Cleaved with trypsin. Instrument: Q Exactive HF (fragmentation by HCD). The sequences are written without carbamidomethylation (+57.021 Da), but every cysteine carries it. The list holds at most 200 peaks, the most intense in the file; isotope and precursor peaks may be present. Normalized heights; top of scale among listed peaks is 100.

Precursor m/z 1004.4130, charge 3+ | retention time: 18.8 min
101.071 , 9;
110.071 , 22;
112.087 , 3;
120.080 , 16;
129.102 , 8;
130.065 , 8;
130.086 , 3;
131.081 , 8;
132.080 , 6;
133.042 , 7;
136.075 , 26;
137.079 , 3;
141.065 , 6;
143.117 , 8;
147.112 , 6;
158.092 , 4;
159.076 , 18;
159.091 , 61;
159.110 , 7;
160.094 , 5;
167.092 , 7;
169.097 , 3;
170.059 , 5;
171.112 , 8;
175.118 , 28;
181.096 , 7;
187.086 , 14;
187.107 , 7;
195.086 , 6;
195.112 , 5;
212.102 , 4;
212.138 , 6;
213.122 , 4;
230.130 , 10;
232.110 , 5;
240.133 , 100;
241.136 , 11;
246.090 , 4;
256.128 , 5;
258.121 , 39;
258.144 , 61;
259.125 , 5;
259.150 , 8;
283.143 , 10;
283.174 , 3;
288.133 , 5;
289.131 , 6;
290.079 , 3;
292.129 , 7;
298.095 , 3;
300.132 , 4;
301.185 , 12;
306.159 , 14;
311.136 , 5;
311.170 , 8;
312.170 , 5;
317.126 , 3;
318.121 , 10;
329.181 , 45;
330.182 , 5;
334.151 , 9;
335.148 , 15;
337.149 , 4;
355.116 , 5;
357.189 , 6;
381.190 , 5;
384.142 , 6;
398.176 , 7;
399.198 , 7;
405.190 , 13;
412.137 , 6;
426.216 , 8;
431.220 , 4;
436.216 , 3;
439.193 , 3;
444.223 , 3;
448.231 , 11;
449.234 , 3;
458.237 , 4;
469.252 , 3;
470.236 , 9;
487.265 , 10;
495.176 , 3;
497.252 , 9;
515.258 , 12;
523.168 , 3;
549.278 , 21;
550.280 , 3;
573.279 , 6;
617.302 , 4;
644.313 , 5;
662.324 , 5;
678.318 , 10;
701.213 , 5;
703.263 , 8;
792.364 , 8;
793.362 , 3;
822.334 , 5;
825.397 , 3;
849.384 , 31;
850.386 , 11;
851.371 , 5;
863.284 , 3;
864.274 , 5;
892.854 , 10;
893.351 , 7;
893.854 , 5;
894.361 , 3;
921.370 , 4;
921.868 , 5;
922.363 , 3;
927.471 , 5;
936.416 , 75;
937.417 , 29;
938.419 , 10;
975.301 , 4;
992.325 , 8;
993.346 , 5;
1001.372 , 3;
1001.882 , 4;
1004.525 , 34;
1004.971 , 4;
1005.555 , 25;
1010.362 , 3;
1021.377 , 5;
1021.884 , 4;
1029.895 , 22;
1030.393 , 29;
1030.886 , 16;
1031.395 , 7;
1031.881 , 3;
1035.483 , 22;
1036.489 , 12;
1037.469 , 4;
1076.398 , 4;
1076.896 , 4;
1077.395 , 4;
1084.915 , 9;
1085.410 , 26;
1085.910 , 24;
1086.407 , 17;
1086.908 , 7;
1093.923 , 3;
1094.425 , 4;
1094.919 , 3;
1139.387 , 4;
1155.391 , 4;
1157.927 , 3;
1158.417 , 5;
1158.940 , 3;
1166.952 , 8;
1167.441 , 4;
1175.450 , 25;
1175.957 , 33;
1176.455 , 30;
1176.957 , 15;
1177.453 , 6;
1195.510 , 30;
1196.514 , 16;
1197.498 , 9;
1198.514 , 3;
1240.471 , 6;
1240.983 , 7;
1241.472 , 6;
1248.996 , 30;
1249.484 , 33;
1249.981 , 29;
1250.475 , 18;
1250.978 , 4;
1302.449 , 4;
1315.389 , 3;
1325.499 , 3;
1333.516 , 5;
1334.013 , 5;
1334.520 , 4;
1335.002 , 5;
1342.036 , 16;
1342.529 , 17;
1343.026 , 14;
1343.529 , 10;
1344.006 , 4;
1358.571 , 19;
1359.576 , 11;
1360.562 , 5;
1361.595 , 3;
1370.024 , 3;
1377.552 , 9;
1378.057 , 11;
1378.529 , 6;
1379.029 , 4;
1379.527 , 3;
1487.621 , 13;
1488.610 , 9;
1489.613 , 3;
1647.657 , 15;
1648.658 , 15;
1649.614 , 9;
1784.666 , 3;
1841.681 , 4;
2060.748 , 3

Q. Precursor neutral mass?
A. Evaluating 3 × (m/z − 1.00728) gives 3010.217 Da.

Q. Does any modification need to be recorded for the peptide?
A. No, nothing to report.

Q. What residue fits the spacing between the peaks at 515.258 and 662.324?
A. The peaks are 147.066 apart, matching phenylalanine (F) with residue mass 147.068.

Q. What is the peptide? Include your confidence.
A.
1. ASVAWFYQGCGHCEYCVSGNETLCR	99%

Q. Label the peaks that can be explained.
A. 175.118 is y1 +R; 335.148 is y2 +C; 448.231 is y3 +L; 549.278 is y4 +T; 678.318 is y5 +E; 792.364 is y6 +N; 849.384 is y7 +G; 936.416 is y8 +S; 1035.483 is y9 +V; 1195.510 is y10 +C; 1358.571 is y11 +Y; 1487.621 is y12 +E; 1647.657 is y13 +C; 892.854 is y14^2 +H; 921.370 is y15^2 +G; 1001.372 is y16^2 +C; 1029.895 is y17^2 +G; 1093.923 is y18^2 +Q; 1175.450 is y19^2 +Y; 1248.996 is y20^2 +F; 1342.036 is y21^2 +W; 1377.552 is y22^2 +A; 159.076 is b2 +AS; 258.144 is b3 +V; 329.181 is b4 +A; 515.258 is b5 +W; 662.324 is b6 +F; 825.397 is b7 +Y; 158.092 is y1-17; 318.121 is y2-17; 1021.377 is y17-17^2; 1084.915 is y18-18^2; 1085.410 is y18-17^2; 1166.952 is y19-17^2; 1240.471 is y20-17^2; 1333.516 is y21-17^2; 141.065 is b2-18; 240.133 is b3-18; 311.170 is b4-18; 497.252 is b5-18; 644.313 is b6-18; 1158.940 is b20-17^2; 131.081 is a2; 301.185 is a4; 487.265 is a5; 143.117 is int VA-28; 159.110 is int SV-28; 167.092 is int GH-28; 169.097 is int SV-18; 171.112 is int VA; 187.107 is int SV; 195.086 is int GH; 230.130 is int AW-28; 258.121 is int AW; 283.143 is int FY-28; 290.079 is int CE; 292.129 is int YQ; 298.095 is int HC; 306.159 is int WF-28; 311.136 is int FY; 334.151 is int WF; 355.116 is int CGH; 357.189 is int VAW; 405.190 is int AWF; 412.137 is int GCGH; 439.193 is int FYQ; 444.223 is int SVAW; 101.071 is Imm-Q; 110.071 is Imm-H; 112.087 is Imm-R-17; 120.080 is Imm-F; 133.042 is Imm-C(cam); 136.075 is Imm-Y; 159.091 is Imm-W; 137.079 is Imm-Y M+1; 160.094 is Imm-W M+1; 241.136 is b3-18 M+1; 259.125 is int AW M+1; 259.150 is b3 M+1; 330.182 is b4 M+1; 449.234 is y3 M+1; 550.280 is y4 M+1; 793.362 is y6 M+1; 850.386 is y7 M+1; 893.351 is y14^2 M+1; 893.854 is y14^2 M+2; 894.361 is y14^2 M+3; 921.868 is y15^2 M+1; 922.363 is y15^2 M+2; 937.417 is y8 M+1; 938.419 is y8 M+2; 1001.882 is y16^2 M+1; 1021.884 is y17-17^2 M+1; 1030.393 is y17^2 M+1; 1030.886 is y17^2 M+2; 1031.395 is y17^2 M+3; 1036.489 is y9 M+1; 1085.910 is y18-17^2 M+1; 1086.407 is y18-17^2 M+2; 1086.908 is y18-17^2 M+3; 1094.425 is y18^2 M+1; 1094.919 is y18^2 M+2; 1175.957 is y19^2 M+1; 1176.455 is y19^2 M+2; 1176.957 is y19^2 M+3; 1196.514 is y10 M+1; 1240.983 is y20-17^2 M+1; 1334.013 is y21-17^2 M+1; 1334.520 is y21-17^2 M+2; 1342.529 is y21^2 M+1; 1343.026 is y21^2 M+2; 1343.529 is y21^2 M+3; 1359.576 is y11 M+1; 1378.057 is y22^2 M+1; 1648.658 is y13 M+1